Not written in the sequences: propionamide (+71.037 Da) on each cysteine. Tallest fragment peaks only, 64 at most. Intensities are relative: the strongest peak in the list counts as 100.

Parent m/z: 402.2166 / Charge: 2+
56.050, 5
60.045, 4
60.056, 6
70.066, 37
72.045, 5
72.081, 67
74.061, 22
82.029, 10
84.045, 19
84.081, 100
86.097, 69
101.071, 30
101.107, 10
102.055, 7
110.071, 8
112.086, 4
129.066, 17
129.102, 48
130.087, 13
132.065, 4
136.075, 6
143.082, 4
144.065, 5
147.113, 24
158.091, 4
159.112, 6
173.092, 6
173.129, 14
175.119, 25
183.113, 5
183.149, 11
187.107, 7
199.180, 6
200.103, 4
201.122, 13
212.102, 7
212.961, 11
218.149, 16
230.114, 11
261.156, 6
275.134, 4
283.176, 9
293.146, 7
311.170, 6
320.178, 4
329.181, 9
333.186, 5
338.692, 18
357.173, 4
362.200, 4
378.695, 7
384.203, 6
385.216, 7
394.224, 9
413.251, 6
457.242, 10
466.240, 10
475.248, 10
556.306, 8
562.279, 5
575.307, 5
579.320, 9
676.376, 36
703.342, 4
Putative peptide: QVTQEAK (70%); NLTQEAK (20%)
Neutral mass: 802.419 Da
Assignments, assuming the first: 147.113: y1+ | 218.149: y2+ | 475.248: y4+ | 329.181: b3+ | 457.242: b4+ | 129.102: y1-H2O+ | 130.087: y1-NH3+ | 201.122: y2-NH3+ | 311.170: b3-H2O+ | 101.071: a1+ | 72.081: immonium V | 74.061: immonium T | 84.045: immonium E-H2O | 84.081: immonium K-NH3 | 101.107: immonium K | 102.055: immonium E

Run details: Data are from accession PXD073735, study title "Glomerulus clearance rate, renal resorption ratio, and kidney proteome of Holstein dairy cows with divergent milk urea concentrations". Sample origin: Bos taurus. Digested with trypsin. Mass spectrometer: Q Exactive HF.